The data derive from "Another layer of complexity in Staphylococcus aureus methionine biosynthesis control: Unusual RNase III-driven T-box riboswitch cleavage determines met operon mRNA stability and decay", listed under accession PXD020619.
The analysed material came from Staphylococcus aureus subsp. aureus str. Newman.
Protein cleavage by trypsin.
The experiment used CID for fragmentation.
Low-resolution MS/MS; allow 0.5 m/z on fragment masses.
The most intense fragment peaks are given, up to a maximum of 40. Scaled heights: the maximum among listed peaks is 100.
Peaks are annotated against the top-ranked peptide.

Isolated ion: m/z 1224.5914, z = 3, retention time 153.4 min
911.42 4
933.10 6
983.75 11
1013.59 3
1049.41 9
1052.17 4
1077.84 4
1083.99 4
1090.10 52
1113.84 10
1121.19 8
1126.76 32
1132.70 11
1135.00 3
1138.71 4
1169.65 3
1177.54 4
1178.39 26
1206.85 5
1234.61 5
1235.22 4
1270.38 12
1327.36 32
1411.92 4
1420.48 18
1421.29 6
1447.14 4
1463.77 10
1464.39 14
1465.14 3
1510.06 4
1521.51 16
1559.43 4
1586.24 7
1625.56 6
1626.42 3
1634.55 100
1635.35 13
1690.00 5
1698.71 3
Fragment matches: y16²⁺ at 933.10, y17²⁺ +T at 983.75, y18²⁺ +M at 1049.41, y19²⁺ +E at 1113.84, y20²⁺ +E at 1178.39, y21²⁺ +L at 1234.61, y22²⁺ +A at 1270.38, y23²⁺ +N at 1327.36, y24²⁺ +W at 1420.48, y25²⁺ +S at 1463.77, y26²⁺ +D at 1521.51, y28²⁺ +PE at 1634.55, y28³⁺ at 1090.10, y29³⁺ +Q at 1132.70, y29-H2O³⁺ at 1126.76
What it could be:
1. FEQPEDSWNALEEMTTNAEAILEELGLPYR[+10.0083]R[+10.0083], fairly high
Formula: C148[13C]12H243N33[15N]8O55S
Calculated mass: 3670.7364 Da
Error: +4.3 ppm
Cleavages seen: 13 of 30
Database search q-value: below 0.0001
Measured neutral mass: 3670.752 Da
Order not fixed by the main ion series: F1-E2, P4-E5, T16-R31